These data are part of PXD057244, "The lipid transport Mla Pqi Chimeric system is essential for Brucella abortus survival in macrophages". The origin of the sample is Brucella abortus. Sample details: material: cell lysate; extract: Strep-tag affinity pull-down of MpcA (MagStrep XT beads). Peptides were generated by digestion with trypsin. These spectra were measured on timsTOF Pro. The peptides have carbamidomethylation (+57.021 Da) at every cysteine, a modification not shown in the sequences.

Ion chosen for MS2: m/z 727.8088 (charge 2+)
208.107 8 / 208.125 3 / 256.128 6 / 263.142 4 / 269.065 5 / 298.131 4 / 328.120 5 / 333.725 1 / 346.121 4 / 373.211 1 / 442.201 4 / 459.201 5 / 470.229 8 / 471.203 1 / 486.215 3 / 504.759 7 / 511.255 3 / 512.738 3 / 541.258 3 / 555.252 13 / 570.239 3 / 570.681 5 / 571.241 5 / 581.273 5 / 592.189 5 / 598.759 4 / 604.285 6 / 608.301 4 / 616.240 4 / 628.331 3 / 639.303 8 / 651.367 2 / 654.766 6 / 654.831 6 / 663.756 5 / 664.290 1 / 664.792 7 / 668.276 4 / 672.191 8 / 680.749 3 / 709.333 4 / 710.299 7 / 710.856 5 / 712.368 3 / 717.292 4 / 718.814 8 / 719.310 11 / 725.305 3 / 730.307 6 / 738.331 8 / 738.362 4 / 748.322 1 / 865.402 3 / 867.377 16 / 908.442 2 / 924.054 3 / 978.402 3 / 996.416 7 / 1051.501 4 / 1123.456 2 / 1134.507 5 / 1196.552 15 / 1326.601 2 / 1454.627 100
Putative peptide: EESIEEMHHADK (strong)
Formula: C59H91N17O24S | Calculated monoisotopic mass: 1453.6144 Da | Intensity explained: 28% | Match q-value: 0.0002 | From protein: Bacterioferritin (bfr, F8WJU0) | Residues: 46-57 | Precursor neutral mass: 1453.603 Da | Residues the ladder does not order: M7-H8, H9-D11
Fragment annotation: b3-H2O+ at 328.120, b3+ at 346.121, b4+ at 459.201, y4+ at 470.229, y9++ at 555.252, b5-H2O+ at 570.239, b11++ at 654.766, b6+ at 717.292, prec-H2O++ at 718.814, prec-NH3++ at 719.310, y6+ at 738.331, y7+ at 867.377, y8-H2O+ at 978.402, y8+ at 996.416, y10+ at 1196.552